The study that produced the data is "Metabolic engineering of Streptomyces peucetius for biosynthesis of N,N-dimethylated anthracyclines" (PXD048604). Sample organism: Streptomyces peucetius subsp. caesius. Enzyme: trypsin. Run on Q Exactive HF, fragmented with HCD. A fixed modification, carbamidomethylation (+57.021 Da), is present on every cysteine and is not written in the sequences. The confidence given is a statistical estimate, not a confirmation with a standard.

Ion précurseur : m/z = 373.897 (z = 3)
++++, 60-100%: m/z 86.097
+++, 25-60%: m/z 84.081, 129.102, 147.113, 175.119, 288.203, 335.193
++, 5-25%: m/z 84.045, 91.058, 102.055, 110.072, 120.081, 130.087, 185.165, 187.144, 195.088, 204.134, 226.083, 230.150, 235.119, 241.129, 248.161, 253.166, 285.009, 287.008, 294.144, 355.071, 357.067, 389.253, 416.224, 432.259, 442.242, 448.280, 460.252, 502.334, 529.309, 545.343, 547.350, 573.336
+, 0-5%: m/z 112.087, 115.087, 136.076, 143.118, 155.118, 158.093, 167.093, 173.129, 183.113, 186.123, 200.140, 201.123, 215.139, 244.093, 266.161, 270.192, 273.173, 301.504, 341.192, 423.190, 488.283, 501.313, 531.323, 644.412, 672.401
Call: TRTTIVLSTK [99%]
Mods: none
Monoisotopic mass: 1118.6659 Da
Explained intensity: 55%
Backbone bonds with an ion: 6 of 9
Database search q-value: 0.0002
Taxon: Streptomyces peucetius
Measured neutral mass: 1118.669 Da
Order not fixed by the main ion series: T1-T4
Fragment annotation:
* 86.097 = Imm-L/I
* 129.102 = y1-H2O
* 84.081 = Imm-K-NH3
* 147.113 = y1
* 335.193 = y3
* 460.252 = b4
* 573.336 = b5
* 130.087 = y1-NH3
* 448.280 = y4
* 545.343 = a5
* 248.161 = y2
* 547.350 = y5
* 432.259 = a4
* 442.242 = b4-H2O
* 230.150 = y2-H2O
* 241.129 = b2-NH3
* 341.192 = b3-H2O
* 672.401 = b6
* 112.087 = Imm-R-NH3
* 644.412 = a6